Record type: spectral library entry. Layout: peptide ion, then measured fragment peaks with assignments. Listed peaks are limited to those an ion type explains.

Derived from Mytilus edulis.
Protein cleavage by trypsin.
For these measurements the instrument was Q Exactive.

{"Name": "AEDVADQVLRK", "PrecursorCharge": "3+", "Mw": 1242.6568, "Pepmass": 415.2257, "peaks": [[86.096, 46, "imm L/I"], [88.039, 11, "imm D"], [101.071, 10, "imm Q"], [102.055, 76, "imm E"], [129.102, 31, "y1-H2O"], [130.086, 19, "y1-NH3"], [147.112, 26, "y1"], [173.091, 100, "a2"], [201.086, 33, "b2"], [286.139, 10, "int(DVA)"], [303.212, 16, "y2"], [313.702, 19, "y5-NH3 2+"], [315.128, 10, "int(ADQ)"], [316.111, 13, "b3"], [379.728, 12, "y6 2+"], [464.780, 12, "y8 2+"], [522.294, 17, "y9 2+"], [626.398, 17, "y5-NH3"], [643.423, 51, "y5"], [741.428, 9, "y6-NH3"], [758.448, 59, "y6"], [812.464, 11, "y7-NH3"], [829.485, 91, "y7"]]}
Conf.: 0.99